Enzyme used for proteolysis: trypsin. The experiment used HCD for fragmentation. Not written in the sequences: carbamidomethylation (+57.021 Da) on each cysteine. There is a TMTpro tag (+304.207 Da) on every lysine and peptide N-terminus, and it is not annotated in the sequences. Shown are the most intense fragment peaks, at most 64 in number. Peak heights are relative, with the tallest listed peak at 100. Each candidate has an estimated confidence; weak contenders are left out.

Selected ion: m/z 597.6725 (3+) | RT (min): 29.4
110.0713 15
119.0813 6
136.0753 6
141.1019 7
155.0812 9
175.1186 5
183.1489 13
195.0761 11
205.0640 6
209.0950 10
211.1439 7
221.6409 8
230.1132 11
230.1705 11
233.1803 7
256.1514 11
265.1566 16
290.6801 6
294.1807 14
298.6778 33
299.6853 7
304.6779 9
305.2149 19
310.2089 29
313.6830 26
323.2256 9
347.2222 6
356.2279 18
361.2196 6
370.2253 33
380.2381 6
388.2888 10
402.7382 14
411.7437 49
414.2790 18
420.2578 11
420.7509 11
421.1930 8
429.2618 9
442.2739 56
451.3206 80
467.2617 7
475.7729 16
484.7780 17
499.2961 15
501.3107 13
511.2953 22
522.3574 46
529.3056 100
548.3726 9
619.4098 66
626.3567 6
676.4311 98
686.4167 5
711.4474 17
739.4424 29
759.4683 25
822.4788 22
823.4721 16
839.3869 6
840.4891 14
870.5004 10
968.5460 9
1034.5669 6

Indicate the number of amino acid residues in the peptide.
Length: 11 residues.

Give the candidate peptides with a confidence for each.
{"HSPLTQM[+15.9949]GPAK": 0.99}

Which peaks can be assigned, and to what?
529.3056 b2 | 676.4311 y4 | 451.3206 y1 | 619.4098 y3 | 442.2739 b1 | 411.7437 b5-H2O++ | 522.3574 y2 | 370.2253 b4++ | 310.2089 y3++ | 739.4424 b4 | 313.6830 b3++ | 759.4683 y5-CH4SO | 511.2953 b2-H2O | 822.4788 b5-H2O | 305.2149 whole tag | 414.2790 a1 | 711.4474 a4 | 484.7780 b6++ | 475.7729 b6-H2O++ | 265.1566 b2++ | 823.4721 y5 | 110.0713 Imm-H | 840.4891 b5 | 501.3107 a2 | 183.1489 internal PL-CO | 256.1514 b2-H2O++ | 230.1132 internal TQ | 420.7509 b5++ | 304.6779 b3-H2O++ | 155.0812 internal GP | 968.5460 b6 | 221.6409 b1++ | 211.1439 internal PL | 626.3567 b3 | 205.0640 internal M[+15.9949]G | 361.2196 b4-H2O++ | 1034.5669 y7-H2O